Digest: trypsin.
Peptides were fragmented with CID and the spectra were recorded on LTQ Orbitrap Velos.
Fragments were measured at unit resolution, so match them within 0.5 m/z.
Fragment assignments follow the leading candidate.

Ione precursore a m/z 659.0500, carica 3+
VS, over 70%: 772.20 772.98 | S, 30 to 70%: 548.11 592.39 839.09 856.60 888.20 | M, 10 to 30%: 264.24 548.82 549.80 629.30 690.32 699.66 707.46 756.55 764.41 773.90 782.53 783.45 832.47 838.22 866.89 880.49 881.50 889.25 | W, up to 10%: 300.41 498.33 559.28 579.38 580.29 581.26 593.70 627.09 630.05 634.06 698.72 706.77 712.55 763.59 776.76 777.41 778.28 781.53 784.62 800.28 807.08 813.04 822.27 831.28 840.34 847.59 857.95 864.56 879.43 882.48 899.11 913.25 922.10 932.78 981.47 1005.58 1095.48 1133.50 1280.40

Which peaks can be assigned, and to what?
mz,ion
264.24,y2 +LK[Label:2H(4)]
782.53,y6
881.50,y7 +V
548.82,y9++ +TL
698.72,y12++ +EGD
772.20,y13++ +F
888.20,y15++ +VK[Label:2H(4)]
592.39,y15+++
579.38,b5
880.49,b8 +EGD
981.47,b9 +T
548.11,b10++ +L
856.60,b15++
913.25,b16++ +L
864.56,y7-NH3
847.59,b15-H2O++
764.41,y6-H2O or y13-NH3++
882.48,y7 13C

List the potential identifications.
1) AEVK[Label:2H(4)]FEGDTLVNR[Label:13C(6)]IELK[Label:2H(4)] | 99%

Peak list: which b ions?
b5, b8, b9, b10, b15 and b16.

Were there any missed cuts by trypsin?
No missed cleavages.

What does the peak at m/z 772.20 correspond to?
Peak m/z 772.20 -> y13++: the last 13 residues (FEGDTLVNRIELK), charge 2+.